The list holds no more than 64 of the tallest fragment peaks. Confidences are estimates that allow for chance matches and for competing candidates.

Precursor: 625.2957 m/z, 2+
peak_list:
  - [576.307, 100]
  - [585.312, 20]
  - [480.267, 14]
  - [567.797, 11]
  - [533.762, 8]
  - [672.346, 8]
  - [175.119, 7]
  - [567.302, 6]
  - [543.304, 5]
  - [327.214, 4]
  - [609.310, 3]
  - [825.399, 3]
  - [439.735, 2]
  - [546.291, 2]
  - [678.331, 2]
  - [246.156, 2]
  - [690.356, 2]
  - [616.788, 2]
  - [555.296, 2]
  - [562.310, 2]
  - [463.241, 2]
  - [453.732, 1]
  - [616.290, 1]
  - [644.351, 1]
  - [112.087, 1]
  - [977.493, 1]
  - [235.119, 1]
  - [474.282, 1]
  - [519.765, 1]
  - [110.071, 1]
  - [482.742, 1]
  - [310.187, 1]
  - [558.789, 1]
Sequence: IGRFS[+79.9663]EPHAR 0.99
Elemental formula: C51H81N18O17P
Monoisotopic mass: 1248.5765 Da
Precursor mass error: +0.3 ppm
Fragment assignments:
175.12 y1
246.16 y2
480.27 y4
609.31 y5
327.21 b3
474.28 b4
463.24 y4-17
678.33 y6-98
825.40 y7-98
519.77 y9-98^2+
310.19 b3-17
543.30 b5-98
672.35 b6-98
453.73 b8-98^2+
977.49 b9-98
576.31 precursor-98^2+
616.29 precursor-18^2+
616.79 precursor-17^2+
235.12 internal-PH
110.07 imm. H
112.09 imm. R-17

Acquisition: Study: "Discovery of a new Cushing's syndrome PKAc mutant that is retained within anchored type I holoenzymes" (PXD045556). The study covers Escherichia coli and Homo sapiens. This study characterises a Cushing's syndrome driver mutation in the PKA catalytic subunit (PKAc W196G). These runs measure autophosphorylation of wild-type and W196G PKAc proteins purified from E. coli, comparing tryptic digests of the two forms by quantitative mass spectrometry. The sample: material: purified recombinant PKA catalytic subunit; genotype: PKAc W196G; method: nano-LC C18, Orbitrap Fusion, HCD DDA.